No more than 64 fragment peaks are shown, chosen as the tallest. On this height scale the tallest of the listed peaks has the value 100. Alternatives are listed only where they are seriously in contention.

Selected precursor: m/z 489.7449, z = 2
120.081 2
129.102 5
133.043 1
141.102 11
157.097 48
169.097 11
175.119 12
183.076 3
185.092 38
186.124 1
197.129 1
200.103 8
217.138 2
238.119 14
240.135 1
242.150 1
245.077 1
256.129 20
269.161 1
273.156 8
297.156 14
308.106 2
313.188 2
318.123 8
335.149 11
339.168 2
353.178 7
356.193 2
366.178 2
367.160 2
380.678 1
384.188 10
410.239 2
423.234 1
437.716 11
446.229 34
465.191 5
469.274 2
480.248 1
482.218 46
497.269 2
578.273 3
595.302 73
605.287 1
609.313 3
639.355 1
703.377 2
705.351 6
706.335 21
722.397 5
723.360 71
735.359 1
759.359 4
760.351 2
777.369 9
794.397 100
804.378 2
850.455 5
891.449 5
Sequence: SPAQLFC[+57.0215]R
Confidence in the match: 0.99
Molecular formula: C42H67N13O12S; Calculated monoisotopic mass: 977.4753 Da; Matched intensity: 90%; Bonds covered: 7 of 7; Neutral mass: 977.475 Da
Fragment matches:
y6: 794.397
y4: 595.302
y5: 723.360
a2: 157.097
y3: 482.218
b2: 185.092
y7^2+: 446.229
y5-NH3: 706.335
b3: 256.129
internal-PAQ: 297.156
b3-H2O: 238.119
y1: 175.119
internal-PA: 169.097
y2: 335.149
y7-NH3^2+: 437.716
internal-PA-CO: 141.102
b4: 384.188
y6-NH3: 777.369
internal-AQ: 200.103
y2-NH3: 318.123
y3-NH3: 465.191
y7: 891.449
y4-NH3: 578.273
internal-PAQL: 410.239
internal-AQL: 313.188
b7: 804.378
b5: 497.269
a5: 469.274
b4-NH3: 367.160
Imm-F: 120.081
internal-FC[+57.0215]: 308.106
b4-H2O: 366.178
a4: 356.193
b5-NH3: 480.248
internal-QL: 242.150
Imm-C(cam): 133.043

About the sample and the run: Conditions of this sample: run type: standard. Fragmentation was carried out by HCD. These are synthetic peptides, not a digest.